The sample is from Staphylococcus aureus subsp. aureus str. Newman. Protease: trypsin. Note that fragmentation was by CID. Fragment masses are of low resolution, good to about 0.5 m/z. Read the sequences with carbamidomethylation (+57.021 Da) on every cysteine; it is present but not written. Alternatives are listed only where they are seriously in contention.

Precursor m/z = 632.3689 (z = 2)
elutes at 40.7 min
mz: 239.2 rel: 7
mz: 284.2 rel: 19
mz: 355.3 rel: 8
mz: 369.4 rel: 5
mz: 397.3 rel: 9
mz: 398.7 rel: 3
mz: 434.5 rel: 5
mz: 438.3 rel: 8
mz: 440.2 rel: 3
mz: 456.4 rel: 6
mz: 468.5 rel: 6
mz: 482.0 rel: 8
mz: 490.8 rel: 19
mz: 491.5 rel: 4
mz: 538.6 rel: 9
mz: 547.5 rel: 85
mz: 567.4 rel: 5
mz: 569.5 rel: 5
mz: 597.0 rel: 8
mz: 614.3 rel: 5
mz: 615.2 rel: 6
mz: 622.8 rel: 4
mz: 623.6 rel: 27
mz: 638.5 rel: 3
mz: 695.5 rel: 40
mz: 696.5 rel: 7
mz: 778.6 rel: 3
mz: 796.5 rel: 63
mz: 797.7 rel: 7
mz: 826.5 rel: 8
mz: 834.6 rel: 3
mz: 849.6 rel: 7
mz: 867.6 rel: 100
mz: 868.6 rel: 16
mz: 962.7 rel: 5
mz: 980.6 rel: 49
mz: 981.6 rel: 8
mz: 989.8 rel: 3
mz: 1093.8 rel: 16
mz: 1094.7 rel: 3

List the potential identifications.
AVIIATGAEYKK
P(correct): 99%
Alternatives: none found

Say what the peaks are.
b3	284.2
a4	369.4
b4	397.3
y8²⁺	434.5
y3	438.3
b5	468.5
y9-H2O²⁺	482.0
y9²⁺	490.8
y10-H2O²⁺	538.6
y10²⁺	547.5
y4	567.4
b6	569.5
y11²⁺	597.0
precursor-H2O²⁺	623.6
y5	638.5
y6	695.5
y6 iso1	696.5
y7-H2O	778.6
y7	796.5
y7 iso1	797.7
b9	826.5
y8-H2O	849.6
y8	867.6
y8 iso1	868.6
y9-H2O	962.7
y9	980.6
y9 iso1	981.6
b10	989.8
y10	1093.8
y10 iso1	1094.7

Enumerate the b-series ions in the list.
b3, b4, b5, b6, b9 and b10.

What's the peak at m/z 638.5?
The annotation at m/z 638.5 is y5, which stands for the last 5 residues (AEYKK), charge 1+.